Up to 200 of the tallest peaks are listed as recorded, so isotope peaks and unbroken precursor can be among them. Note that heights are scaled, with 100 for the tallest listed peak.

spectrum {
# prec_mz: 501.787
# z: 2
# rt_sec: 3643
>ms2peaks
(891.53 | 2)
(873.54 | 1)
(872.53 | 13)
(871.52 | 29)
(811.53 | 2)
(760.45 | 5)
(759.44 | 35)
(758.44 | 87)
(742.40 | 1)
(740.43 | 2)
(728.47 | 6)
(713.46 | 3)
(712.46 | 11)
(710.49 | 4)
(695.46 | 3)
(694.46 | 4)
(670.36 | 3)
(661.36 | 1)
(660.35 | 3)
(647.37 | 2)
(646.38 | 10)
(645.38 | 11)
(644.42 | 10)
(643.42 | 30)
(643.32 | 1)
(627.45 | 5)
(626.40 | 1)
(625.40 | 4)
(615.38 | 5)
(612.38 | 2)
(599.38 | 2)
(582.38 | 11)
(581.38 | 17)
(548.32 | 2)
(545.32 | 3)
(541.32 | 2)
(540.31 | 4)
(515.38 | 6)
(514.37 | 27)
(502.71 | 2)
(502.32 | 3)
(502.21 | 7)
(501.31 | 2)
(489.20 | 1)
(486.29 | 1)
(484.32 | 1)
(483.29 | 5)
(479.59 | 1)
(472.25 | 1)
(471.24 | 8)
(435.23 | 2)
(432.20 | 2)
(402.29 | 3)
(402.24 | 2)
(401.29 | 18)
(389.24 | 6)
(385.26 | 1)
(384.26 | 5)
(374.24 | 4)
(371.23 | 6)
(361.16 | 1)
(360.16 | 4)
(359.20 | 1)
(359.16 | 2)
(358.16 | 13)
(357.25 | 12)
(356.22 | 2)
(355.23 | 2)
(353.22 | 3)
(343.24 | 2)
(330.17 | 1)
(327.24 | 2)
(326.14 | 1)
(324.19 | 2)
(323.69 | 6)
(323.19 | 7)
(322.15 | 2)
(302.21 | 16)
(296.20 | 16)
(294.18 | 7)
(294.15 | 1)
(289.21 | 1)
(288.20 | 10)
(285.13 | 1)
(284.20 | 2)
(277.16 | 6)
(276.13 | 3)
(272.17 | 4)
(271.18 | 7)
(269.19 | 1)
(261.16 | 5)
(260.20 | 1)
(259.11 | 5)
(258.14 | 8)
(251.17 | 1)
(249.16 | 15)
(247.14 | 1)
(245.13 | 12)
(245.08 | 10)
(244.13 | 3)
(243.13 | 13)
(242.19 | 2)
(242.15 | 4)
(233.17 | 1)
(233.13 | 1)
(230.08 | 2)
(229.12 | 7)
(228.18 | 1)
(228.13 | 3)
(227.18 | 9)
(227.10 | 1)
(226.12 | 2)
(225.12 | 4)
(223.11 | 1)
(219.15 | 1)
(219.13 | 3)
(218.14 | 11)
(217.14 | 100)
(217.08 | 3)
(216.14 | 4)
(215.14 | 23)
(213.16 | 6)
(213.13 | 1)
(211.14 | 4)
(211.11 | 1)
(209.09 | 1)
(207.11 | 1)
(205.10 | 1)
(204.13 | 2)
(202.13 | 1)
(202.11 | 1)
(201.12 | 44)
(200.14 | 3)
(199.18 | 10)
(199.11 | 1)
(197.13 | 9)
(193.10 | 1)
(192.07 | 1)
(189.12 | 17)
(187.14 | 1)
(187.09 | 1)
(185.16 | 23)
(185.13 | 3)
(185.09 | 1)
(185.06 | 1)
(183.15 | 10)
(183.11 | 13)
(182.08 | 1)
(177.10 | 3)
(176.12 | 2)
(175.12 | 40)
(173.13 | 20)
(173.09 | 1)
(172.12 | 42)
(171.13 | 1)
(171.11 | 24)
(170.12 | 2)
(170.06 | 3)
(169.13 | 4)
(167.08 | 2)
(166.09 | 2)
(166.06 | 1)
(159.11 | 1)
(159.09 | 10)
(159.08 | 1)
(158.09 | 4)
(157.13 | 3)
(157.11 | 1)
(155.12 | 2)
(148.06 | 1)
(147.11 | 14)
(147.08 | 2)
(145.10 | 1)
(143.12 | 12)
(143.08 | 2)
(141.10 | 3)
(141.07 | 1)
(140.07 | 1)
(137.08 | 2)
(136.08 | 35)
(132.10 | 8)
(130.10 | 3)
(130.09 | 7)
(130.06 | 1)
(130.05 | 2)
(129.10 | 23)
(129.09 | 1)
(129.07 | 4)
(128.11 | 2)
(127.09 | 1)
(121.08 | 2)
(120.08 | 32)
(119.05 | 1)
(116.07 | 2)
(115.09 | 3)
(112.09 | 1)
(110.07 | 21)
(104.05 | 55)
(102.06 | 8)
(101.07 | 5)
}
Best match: MLDEILIR
P(correct): 0.99
Other candidates: none
Chemical formula: C44H79N11O13S
Cleavages seen: 7 of 7
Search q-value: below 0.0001
Protein: Bifunctional lysine-specific demethylase and histidyl-hydroxylase NO66 (NO66, Q7K4H4)
Position in protein: 257-264
Precursor neutral mass: 1001.559 Da
Order taken from the database: none
Peak identities:
* 102.06 = immonium E
* 104.05 = immonium M
* 112.09 = immonium R-NH3
* 157.11 = y1-H2O
* 158.09 = y1-NH3
* 175.12 = y1
* 176.12 = y1 M+1
* 217.14 = a2
* 218.14 = a2 M+1
* 245.13 = b2
* 271.18 = y2-NH3
* 288.20 = y2
* 289.21 = y2 M+1
* 356.22 = int(EIL)
* 360.16 = b3
* 384.26 = y3-NH3
* 385.26 = y3-NH3 M+1
* 401.29 = y3
* 402.29 = y3 M+1
* 471.24 = int(LDEI)
* 472.25 = int(LDEI) M+1
* 489.20 = b4
* 514.37 = y4
* 515.38 = y4 M+1
* 625.40 = y5-H2O
* 643.42 = y5
* 644.42 = y5 M+1
* 740.43 = y6-H2O
* 758.44 = y6
* 759.44 = y6 M+1
* 760.45 = y6 M+2
* 871.52 = y7
* 872.53 = y7 M+1
* 873.54 = y7 M+2

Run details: Species of origin: Drosophila melanogaster. Digestion was done with trypsin. The instrument in this experiment was Q Exactive; ions were fragmented by HCD.